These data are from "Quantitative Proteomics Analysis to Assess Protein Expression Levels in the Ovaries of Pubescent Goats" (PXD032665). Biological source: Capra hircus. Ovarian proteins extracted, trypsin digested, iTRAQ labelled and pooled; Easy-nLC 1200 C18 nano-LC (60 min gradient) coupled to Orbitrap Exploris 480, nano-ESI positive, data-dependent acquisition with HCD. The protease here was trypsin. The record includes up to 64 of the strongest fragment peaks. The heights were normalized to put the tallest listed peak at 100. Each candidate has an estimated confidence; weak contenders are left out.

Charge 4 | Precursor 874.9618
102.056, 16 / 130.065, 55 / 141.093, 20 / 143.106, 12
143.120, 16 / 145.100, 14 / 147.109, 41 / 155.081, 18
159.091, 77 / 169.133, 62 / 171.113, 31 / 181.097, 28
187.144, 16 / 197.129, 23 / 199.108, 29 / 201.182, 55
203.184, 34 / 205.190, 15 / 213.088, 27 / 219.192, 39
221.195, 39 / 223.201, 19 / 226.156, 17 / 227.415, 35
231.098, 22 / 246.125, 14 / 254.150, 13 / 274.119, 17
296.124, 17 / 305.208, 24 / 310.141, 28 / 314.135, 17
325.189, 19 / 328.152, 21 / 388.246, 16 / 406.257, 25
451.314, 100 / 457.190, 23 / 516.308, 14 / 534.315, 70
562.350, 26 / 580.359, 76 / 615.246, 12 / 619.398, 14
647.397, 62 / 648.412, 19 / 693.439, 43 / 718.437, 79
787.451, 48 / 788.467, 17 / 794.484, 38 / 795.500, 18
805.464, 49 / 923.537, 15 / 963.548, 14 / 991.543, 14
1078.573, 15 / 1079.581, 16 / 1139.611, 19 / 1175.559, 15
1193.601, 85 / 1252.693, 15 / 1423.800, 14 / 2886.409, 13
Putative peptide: (+304.21)-TQLASWSDPTEETGPVAGILDTETLEK(+304.21)
Estimated probability: 0.99
Lower-ranked matches: nothing close
PTMs: an iTRAQ 8-plex tag on the N-terminus and an iTRAQ 8-plex tag on K27; Molecular formula: C139[13C]14H246N36[15N]2O54; Theoretical neutral mass: 3495.8082 Da; Intensity explained: 58%; Order not shown by the fragments: P9-I19, D21-T22
What each peak is: 102.056 -> E immonium | 155.081 -> internal GP | 159.091 -> W immonium | 181.097 -> internal PT-H2O | 199.108 -> internal PT | 231.098 -> internal TE | 296.124 -> internal DPT-H2O | 305.208 -> tag ion | 314.135 -> internal DPT | 406.257 -> b1 | 451.314 -> y1 | 457.190 -> internal PTEE | 516.308 -> b2-H2O | 534.315 -> b2 | 562.350 -> y2-H2O | 580.359 -> y2 | 619.398 -> a3 | 647.397 -> b3 | 693.439 -> y3 | 718.437 -> b4 | 787.451 -> b5-H2O | 794.484 -> y4 | 805.464 -> b5 | 923.537 -> y5 | 963.548 -> a6 | 991.543 -> b6 | 1078.573 -> b7 | 1079.581 -> b7 isotope | 1139.611 -> y7 | 1193.601 -> b8 | 1252.693 -> y8